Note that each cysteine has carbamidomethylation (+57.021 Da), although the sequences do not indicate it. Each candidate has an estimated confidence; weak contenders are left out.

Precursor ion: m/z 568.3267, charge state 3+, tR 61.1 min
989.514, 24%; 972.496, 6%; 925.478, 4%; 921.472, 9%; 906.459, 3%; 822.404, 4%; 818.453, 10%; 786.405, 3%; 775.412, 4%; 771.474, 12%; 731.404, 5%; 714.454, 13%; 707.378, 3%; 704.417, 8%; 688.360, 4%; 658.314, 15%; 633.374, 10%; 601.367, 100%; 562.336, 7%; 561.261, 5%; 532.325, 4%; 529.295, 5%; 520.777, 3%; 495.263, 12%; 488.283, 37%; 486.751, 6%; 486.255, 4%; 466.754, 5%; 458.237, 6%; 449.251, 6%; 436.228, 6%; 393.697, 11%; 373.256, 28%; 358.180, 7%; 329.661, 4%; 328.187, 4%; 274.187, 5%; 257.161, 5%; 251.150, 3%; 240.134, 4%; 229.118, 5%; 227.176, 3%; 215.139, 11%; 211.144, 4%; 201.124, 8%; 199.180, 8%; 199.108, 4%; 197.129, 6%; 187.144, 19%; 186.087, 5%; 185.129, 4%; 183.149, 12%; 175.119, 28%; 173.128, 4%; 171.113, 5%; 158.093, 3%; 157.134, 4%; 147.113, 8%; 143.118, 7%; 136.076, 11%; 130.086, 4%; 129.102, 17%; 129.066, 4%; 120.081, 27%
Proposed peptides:
1. TPLHLAANNGILDVVR	0.99
PTMs: none; Elemental formula: C75H127N23O22; Calculated mass: 1701.9526 Da; Error: +3.3 ppm; Share of listed intensity explained: 65%; Bond coverage: 13 of 15; Precursor neutral mass: 1701.958 Da; Order not shown by the fragments: T1-P2, L3-H4
Marked peaks: y1 at 175.119; y2 at 274.187; y3 at 373.256; y4 at 488.283; y5 at 601.367; y6 at 714.454; y7 at 771.474; b2 at 199.108; b4 at 449.251; b5 at 562.336; b6 at 633.374; b7 at 704.417; b8 at 818.453; b9++ at 466.754; b10 at 989.514; b10++ at 495.263; y1-NH3 at 158.093; y2-NH3 at 257.161; b9-NH3++ at 458.237; b10-NH3 at 972.496; b10-H2O++ at 486.255; b10-NH3++ at 486.751; a2 at 171.113; int(LA-CO) at 157.134; int(PL-CO) at 183.149; int(LA) at 185.129; int(AN) at 186.087; int(IL-CO) at 199.180; int(LD-CO) at 201.124; int(PL) at 211.144; int(IL) at 227.176; int(LD) at 229.118; int(LH) at 251.150; int(LDV) at 328.187; int(PLHLA) at 532.325

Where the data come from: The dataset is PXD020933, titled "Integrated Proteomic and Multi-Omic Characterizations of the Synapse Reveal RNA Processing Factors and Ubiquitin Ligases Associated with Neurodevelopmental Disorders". The study's record names Homo sapiens and Mus musculus. PSD fractionation (sucrose/Triton/deoxycholate) or antibody immunoprecipitation from cortex lysate; SDS-PAGE, gel slices trypsin-digested, peptides extracted, stage-tip desalting; nanoLC (EASY-nLC1200) on Q Exactive Plus Orbitrap. Proteins were subjected to digestion with trypsin. The peptide ions were fragmented by HCD.